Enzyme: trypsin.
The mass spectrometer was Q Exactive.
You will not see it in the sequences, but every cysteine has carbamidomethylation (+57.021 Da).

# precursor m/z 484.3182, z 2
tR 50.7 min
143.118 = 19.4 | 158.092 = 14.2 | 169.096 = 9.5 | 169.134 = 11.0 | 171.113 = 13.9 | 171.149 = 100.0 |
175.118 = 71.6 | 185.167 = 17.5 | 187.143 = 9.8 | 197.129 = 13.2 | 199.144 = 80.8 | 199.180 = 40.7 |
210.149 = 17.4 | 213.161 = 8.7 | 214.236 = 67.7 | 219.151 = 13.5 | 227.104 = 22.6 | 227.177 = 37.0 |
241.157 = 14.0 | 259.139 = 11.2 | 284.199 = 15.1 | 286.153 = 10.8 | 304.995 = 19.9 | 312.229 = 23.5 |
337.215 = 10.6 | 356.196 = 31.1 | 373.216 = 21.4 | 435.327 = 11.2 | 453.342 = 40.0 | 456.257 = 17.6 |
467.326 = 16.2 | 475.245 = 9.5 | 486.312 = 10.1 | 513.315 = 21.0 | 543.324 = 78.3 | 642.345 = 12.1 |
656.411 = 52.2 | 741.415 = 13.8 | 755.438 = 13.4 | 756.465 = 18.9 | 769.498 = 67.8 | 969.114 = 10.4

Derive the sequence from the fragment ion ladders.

Precursor m/z 484.3182 at 2+ works out to 966.622 Da neutral mass.

y series from the C-terminal end, starting value H2O + H+ (19.018):
y1 175.118: +156.100 = R
y3 373.216: +198.098 = possibly P + T (order not shown)
y4 486.312: +113.096 = L/I
y5 543.324: +57.012 = G
y6 656.411: +113.087 = L/I
y7 769.498: +113.087 = L/I
Delta (MH+ - last y): 198.13 = perhaps V + V

The b series goes from the N-terminus, and its starting value is a proton (1.007):
b2 199.144: +198.137 = perhaps V + V
b3 312.229: +113.085 = L/I

What the steps support is {198.137}LLGL{198.098}R; they leave the rest open. Leu and Ile weigh the same, so both are written L.

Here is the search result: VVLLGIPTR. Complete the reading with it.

198.137 Da is VV, whose residues add up to 198.137.
198.098 Da is PT, whose residues add up to 198.100.
The whole peptide comes to 966.623 Da, against 966.622 measured.

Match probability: 99%
Interpreted peaks:
int. LG-28 143.118
y1-17 158.092
int. LG 171.113
a2 171.149
y1 175.118
int. VL-28 185.167
b2 199.144
int. LL-28 199.180
int. VL 213.161
int. LL 227.177
y2-17 259.139
int. LLG 284.199
b3 312.229
y3-17 356.196
y3 373.216
y4 486.312
y5 543.324
y6 656.411
y7 769.498